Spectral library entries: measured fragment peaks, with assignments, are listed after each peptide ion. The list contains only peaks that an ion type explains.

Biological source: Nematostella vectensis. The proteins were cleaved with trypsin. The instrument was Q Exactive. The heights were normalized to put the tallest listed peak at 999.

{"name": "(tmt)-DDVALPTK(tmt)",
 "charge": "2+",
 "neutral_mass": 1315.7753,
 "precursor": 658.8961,
 "peaks": [[230.169, 489, "tag ion"], [286.137, 12, "int DVA"], [345.195, 169, "b1"], [376.274, 217, "y1"], [477.322, 60, "y2"], [531.296, 44, "a3"], [556.364, 26, "y3-H2O"], [559.290, 285, "b3"], [574.374, 999, "y3"], [602.332, 58, "a4"], [630.327, 667, "b4"], [649.888, 74, "parent-H2O^2"], [687.457, 213, "y4"], [715.415, 142, "a5"], [743.410, 605, "b5"], [758.494, 181, "y5"], [857.562, 143, "y6"], [941.514, 29, "b7"], [972.587, 75, "y7"]]}
Conf.: confident

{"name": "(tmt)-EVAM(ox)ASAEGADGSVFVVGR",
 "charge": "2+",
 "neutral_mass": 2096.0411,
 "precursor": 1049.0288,
 "peaks": [[112.087, 40, "imm R-NH3"], [120.081, 51, "imm F"], [158.092, 56, "y1-NH3"], [175.119, 274, "y1"], [215.114, 53, "y2-NH3"], [230.170, 577, "tag ion"], [232.140, 137, "y2"], [314.182, 69, "y3-NH3"], [331.217, 217, "a1"], [359.212, 757, "b1"], [458.280, 529, "b2"], [501.322, 90, "a3"], [529.317, 501, "b3"], [577.344, 97, "y5"], [612.354, 265, "b4-CH4SO"], [676.354, 110, "b4"], [676.413, 47, "y6"], [683.390, 184, "b5-CH4SO"], [770.422, 164, "b6-CH4SO"], [820.466, 999, "y8"], [834.423, 70, "b6"], [841.459, 88, "b7-CH4SO"], [905.460, 39, "b7"], [935.492, 85, "y9"], [970.503, 152, "b8-CH4SO"], [1006.525, 59, "y10"], [1027.523, 63, "b9-CH4SO"], [1034.500, 74, "b8"], [1040.021, 72, "parent-H2O^2"], [1063.551, 333, "y11"], [1098.556, 49, "b10-CH4SO"], [1192.591, 146, "y12"], [1213.586, 247, "b11-CH4SO"], [1263.630, 188, "y13"], [1277.585, 83, "b11"], [1350.662, 275, "y14"], [1357.641, 37, "b13-CH4SO"], [1421.699, 277, "y15"], [1456.710, 47, "b14-CH4SO"], [1504.735, 290, "y16-CH4SO"], [1575.771, 347, "y17-CH4SO"], [1603.779, 52, "b15-CH4SO"], [1674.842, 166, "y18-CH4SO"]]}
Conf.: confident

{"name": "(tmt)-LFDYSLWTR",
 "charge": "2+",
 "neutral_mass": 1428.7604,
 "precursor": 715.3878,
 "peaks": [[112.087, 58, "imm R-NH3"], [120.081, 92, "imm F"], [136.075, 141, "imm Y"], [158.092, 93, "y1-NH3"], [159.091, 700, "imm W"], [175.118, 678, "y1"], [230.169, 999, "tag ion"], [258.155, 36, "y2-H2O"], [259.139, 226, "y2-NH3"], [276.166, 74, "y2"], [288.133, 43, "int WT"], [315.258, 200, "a1"], [343.253, 342, "b1"], [445.218, 128, "y3-NH3"], [490.322, 76, "b2"], [575.329, 44, "y4"], [605.348, 746, "b3"], [662.361, 81, "y5"], [706.381, 75, "parent-H2O^2"], [740.413, 42, "a4"], [768.409, 161, "b4"], [807.408, 50, "y6-H2O"], [825.422, 810, "y6"], [827.449, 85, "a5"], [837.431, 162, "b5-H2O"], [855.440, 500, "b5"], [940.444, 113, "y7"], [940.531, 109, "a6"], [950.520, 156, "b6-H2O"], [968.525, 347, "b6"], [1087.520, 272, "y8"], [1154.599, 49, "b7"]]}
Conf.: confident